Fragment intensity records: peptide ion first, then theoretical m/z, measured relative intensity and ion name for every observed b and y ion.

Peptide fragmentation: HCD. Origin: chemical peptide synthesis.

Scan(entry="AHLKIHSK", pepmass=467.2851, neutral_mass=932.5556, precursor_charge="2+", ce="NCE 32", ions={
    147.113: (30, "y(1)"),
    209.103: (100, "b(2)"),
    234.145: (28, "y(2)"),
    322.187: (23, "b(3)"),
    371.204: (22, "y(3)"),
    431.767: (40, "y(7)(2+)"),
    484.288: (12, "y(4)"),
    563.366: (9, "b(5)"),
    612.383: (25, "y(5)"),
    700.425: (4, "b(6)"),
    725.467: (59, "y(6)")
})

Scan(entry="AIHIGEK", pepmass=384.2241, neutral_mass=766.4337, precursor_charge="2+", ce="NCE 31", ions={
    147.113: (40, "y(1)"),
    185.128: (7, "b(2)"),
    276.155: (5, "y(2)"),
    292.164: (100, "y(5)(2+)"),
    322.187: (51, "b(3)"),
    333.177: (64, "y(3)"),
    348.706: (11, "y(6)(2+)"),
    435.271: (5, "b(4)"),
    446.261: (62, "y(4)"),
    492.293: (5, "b(5)"),
    583.320: (71, "y(5)"),
    621.336: (3, "b(6)"),
    696.404: (5, "y(6)")
})

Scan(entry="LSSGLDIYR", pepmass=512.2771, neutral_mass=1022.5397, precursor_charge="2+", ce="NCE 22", ions={
    175.119: (2, "y(1)"),
    201.123: (45, "b(2)"),
    288.155: (1, "b(3)"),
    338.182: (7, "y(2)"),
    340.192: (2, "y(5)(2+)"),
    345.177: (4, "b(4)"),
    412.219: (15, "y(7)(2+)"),
    451.266: (7, "y(3)"),
    455.735: (7, "y(8)(2+)"),
    458.261: (5, "b(5)"),
    566.293: (28, "y(4)"),
    573.288: (2, "b(6)"),
    679.377: (9, "y(5)"),
    686.372: (1, "b(7)"),
    736.399: (22, "y(6)"),
    823.431: (100, "y(7)"),
    849.435: (1, "b(8)"),
    910.463: (46, "y(8)")
})

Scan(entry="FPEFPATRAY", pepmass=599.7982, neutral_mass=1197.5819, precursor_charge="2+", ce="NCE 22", ions={
    182.081: (4, "y(1)"),
    245.128: (17, "b(2)"),
    253.118: (1, "y(2)"),
    339.682: (8, "y(6)(2+)"),
    374.171: (31, "b(3)"),
    409.219: (2, "y(3)"),
    413.216: (3, "y(7)(2+)"),
    473.743: (3, "b(8)(2+)"),
    477.738: (2, "y(8)(2+)"),
    509.261: (6, "b(9)(2+)"),
    510.267: (2, "y(4)"),
    521.239: (37, "b(4)"),
    526.264: (91, "y(9)(2+)"),
    581.304: (5, "y(5)"),
    618.292: (2, "b(5)"),
    678.357: (100, "y(6)"),
    689.329: (1, "b(6)"),
    790.377: (1, "b(7)"),
    825.425: (29, "y(7)"),
    954.468: (28, "y(8)"),
    1017.515: (2, "b(9)"),
    1051.521: (4, "y(9)")
})

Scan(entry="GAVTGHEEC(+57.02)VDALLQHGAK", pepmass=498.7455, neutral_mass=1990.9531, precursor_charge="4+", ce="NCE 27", ions={
    129.066: (18, "b(2)"),
    147.113: (4, "y(1)"),
    206.619: (1, "y(4)(2+)"),
    218.150: (1, "y(2)"),
    228.134: (9, "b(3)"),
    262.135: (1, "b(6)(2+)"),
    270.648: (1, "y(5)(2+)"),
    275.171: (5, "y(3)"),
    318.179: (1, "y(9)(3+)"),
    327.190: (6, "y(6)(2+)"),
    329.182: (4, "b(4)"),
    383.732: (7, "y(7)(2+)"),
    412.230: (7, "y(4)"),
    419.251: (13, "y(8)(2+)"),
    471.193: (1, "b(9)(2+)"),
    476.764: (12, "y(9)(2+)"),
    523.262: (4, "b(6)"),
    526.298: (4, "y(10)(2+)"),
    536.260: (14, "y(14)(3+)"),
    540.289: (13, "y(5)"),
    555.267: (27, "y(15)(3+)"),
    578.240: (1, "b(11)(2+)"),
    588.949: (100, "y(16)(3+)"),
    592.277: (4, "b(17)(3+)"),
    606.314: (4, "y(11)(2+)"),
    613.759: (1, "b(12)(2+)"),
    621.972: (72, "y(17)(3+)"),
    645.651: (1, "y(18)(3+)"),
    653.373: (27, "y(6)"),
    670.835: (3, "y(12)(2+)"),
    726.843: (1, "b(14)(2+)"),
    735.356: (7, "y(13)(2+)"),
    766.457: (11, "y(7)"),
    781.348: (1, "b(8)"),
    803.886: (2, "y(14)(2+)"),
    832.396: (5, "y(15)(2+)"),
    837.494: (7, "y(8)"),
    859.402: (1, "b(16)(2+)"),
    882.920: (2, "y(16)(2+)"),
    887.912: (1, "b(17)(2+)"),
    941.378: (1, "b(9)"),
    952.521: (10, "y(9)"),
    1051.589: (1, "y(10)")
})

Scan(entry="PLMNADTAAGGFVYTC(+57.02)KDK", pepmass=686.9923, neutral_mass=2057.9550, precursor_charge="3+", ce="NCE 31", ions={
    147.113: (17, "y(1)"),
    211.144: (59, "b(2)"),
    262.140: (8, "y(2)"),
    342.185: (10, "b(3)"),
    390.235: (10, "y(3)"),
    407.692: (25, "y(6)(2+)"),
    456.228: (10, "b(4)"),
    457.226: (14, "y(7)(2+)"),
    527.265: (12, "b(5)"),
    530.760: (7, "y(8)(2+)"),
    550.265: (21, "y(4)"),
    559.271: (11, "y(9)(2+)"),
    587.782: (12, "y(10)(2+)"),
    623.300: (15, "y(11)(2+)"),
    642.292: (19, "b(6)"),
    651.313: (42, "y(5)"),
    658.819: (10, "y(12)(2+)"),
    709.343: (11, "y(13)(2+)"),
    743.339: (11, "b(7)"),
    766.856: (9, "y(14)(2+)"),
    802.375: (14, "y(15)(2+)"),
    814.376: (100, "y(6)"),
    859.396: (15, "y(16)(2+)"),
    885.413: (6, "b(9)"),
    913.445: (42, "y(7)"),
    924.916: (30, "y(17)(2+)"),
    942.435: (4, "b(10)"),
    981.458: (15, "y(18)(2+)"),
    999.456: (14, "b(11)"),
    1060.513: (11, "y(8)"),
    1117.535: (16, "y(9)"),
    1146.525: (8, "b(12)"),
    1174.556: (37, "y(10)"),
    1245.593: (22, "y(11)"),
    1316.630: (6, "y(12)"),
    1417.678: (4, "y(13)")
})

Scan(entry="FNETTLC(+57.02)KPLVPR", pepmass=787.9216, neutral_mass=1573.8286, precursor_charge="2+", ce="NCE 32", ions={
    175.119: (13, "y(1)"),
    262.119: (37, "b(2)"),
    272.172: (59, "y(2)"),
    371.240: (9, "y(3)"),
    391.161: (19, "b(3)"),
    492.209: (4, "b(4)"),
    542.321: (6, "y(9)(2+)"),
    581.377: (100, "y(5)"),
    592.845: (17, "y(10)(2+)"),
    657.366: (19, "y(11)(2+)"),
    706.341: (8, "b(6)"),
    709.472: (37, "y(6)"),
    714.387: (16, "y(12)(2+)"),
    869.503: (85, "y(7)"),
    982.587: (41, "y(8)"),
    1083.634: (41, "y(9)"),
    1184.682: (35, "y(10)"),
    1303.672: (5, "b(11)"),
    1313.725: (20, "y(11)")
})

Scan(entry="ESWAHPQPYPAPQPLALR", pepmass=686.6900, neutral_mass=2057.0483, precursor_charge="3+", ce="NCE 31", ions={
    175.119: (5, "y(1)"),
    217.082: (1, "b(2)"),
    285.192: (7, "y(5)(2+)"),
    288.203: (1, "y(2)"),
    359.240: (3, "y(3)"),
    397.748: (35, "y(7)(2+)"),
    403.161: (1, "b(3)"),
    418.688: (5, "b(7)(2+)"),
    467.214: (8, "b(8)(2+)"),
    472.324: (3, "y(4)"),
    481.793: (4, "y(9)(2+)"),
    548.746: (6, "b(9)(2+)"),
    569.377: (95, "y(5)"),
    597.272: (3, "b(10)(2+)"),
    611.257: (17, "b(5)"),
    697.436: (7, "y(6)"),
    794.488: (100, "y(7)"),
    836.369: (31, "b(7)"),
    865.525: (12, "y(8)"),
    933.421: (3, "b(8)"),
    962.578: (75, "y(9)"),
    1096.485: (23, "b(9)"),
    1264.575: (13, "b(11)")
})

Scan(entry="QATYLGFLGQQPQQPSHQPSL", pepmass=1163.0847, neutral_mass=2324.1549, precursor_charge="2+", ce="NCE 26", ions={
    200.103: (10, "b(2)"),
    219.134: (4, "y(2)"),
    301.151: (8, "b(3)"),
    316.187: (17, "y(3)"),
    444.245: (4, "y(4)"),
    464.214: (9, "b(4)"),
    577.298: (13, "b(5)"),
    581.304: (8, "y(5)"),
    634.320: (8, "b(6)"),
    668.336: (3, "y(6)"),
    765.389: (94, "y(7)"),
    781.388: (13, "b(7)"),
    874.939: (4, "y(16)(2+)"),
    893.448: (7, "y(8)"),
    894.472: (15, "b(8)"),
    931.481: (8, "y(17)(2+)"),
    951.493: (5, "b(9)"),
    1005.495: (8, "b(18)(2+)"),
    1013.013: (5, "y(18)(2+)"),
    1021.506: (3, "y(9)"),
    1063.537: (5, "y(19)(2+)"),
    1079.552: (10, "b(10)"),
    1097.537: (7, "b(20)(2+)"),
    1118.559: (100, "y(10)"),
    1207.611: (23, "b(11)"),
    1246.617: (11, "y(11)"),
    1374.676: (5, "y(12)"),
    1431.698: (56, "y(13)"),
    1432.722: (43, "b(13)"),
    1544.782: (27, "y(14)"),
    1560.781: (9, "b(14)"),
    1691.850: (7, "y(15)"),
    1744.865: (2, "b(16)"),
    1748.871: (28, "y(16)"),
    1861.956: (7, "y(17)")
})

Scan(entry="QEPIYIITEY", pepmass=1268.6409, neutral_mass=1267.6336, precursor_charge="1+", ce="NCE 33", ions={
    182.081: (3, "y(1)"),
    258.108: (90, "b(2)"),
    311.124: (5, "y(2)"),
    355.161: (63, "b(3)"),
    412.171: (13, "y(3)"),
    468.245: (47, "b(4)"),
    525.255: (5, "y(4)"),
    631.309: (100, "b(5)"),
    744.393: (76, "b(6)"),
    801.403: (2, "y(6)"),
    857.477: (12, "b(7)"),
    958.524: (3, "b(8)"),
    1011.540: (3, "y(8)"),
    1087.567: (2, "b(9)")
})

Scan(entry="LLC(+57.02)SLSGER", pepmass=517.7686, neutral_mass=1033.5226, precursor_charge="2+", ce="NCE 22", ions={
    175.119: (2, "y(1)"),
    227.175: (46, "b(2)"),
    304.162: (1, "y(2)"),
    361.183: (8, "y(3)"),
    387.206: (19, "b(3)"),
    404.685: (61, "y(7)(2+)"),
    448.215: (25, "y(4)"),
    461.227: (15, "y(8)(2+)"),
    474.238: (5, "b(4)"),
    561.299: (11, "y(5)"),
    587.322: (4, "b(5)"),
    648.331: (35, "y(6)"),
    674.354: (2, "b(6)"),
    808.362: (100, "y(7)"),
    921.446: (6, "y(8)")
})

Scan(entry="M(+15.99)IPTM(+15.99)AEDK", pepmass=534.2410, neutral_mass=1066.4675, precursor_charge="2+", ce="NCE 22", ions={
    147.113: (1, "y(1)"),
    261.127: (44, "b(2)"),
    358.180: (1, "b(3)"),
    391.182: (1, "y(3)"),
    404.181: (15, "y(7)(2+)"),
    459.227: (1, "b(4)"),
    460.723: (1, "y(8)(2+)"),
    462.219: (1, "y(4)"),
    606.263: (1, "b(5)"),
    609.255: (1, "y(5)"),
    677.300: (1, "b(6)"),
    710.303: (1, "y(6)"),
    806.342: (1, "b(7)"),
    807.355: (100, "y(7)"),
    920.439: (1, "y(8)"),
    921.369: (1, "b(8)")
})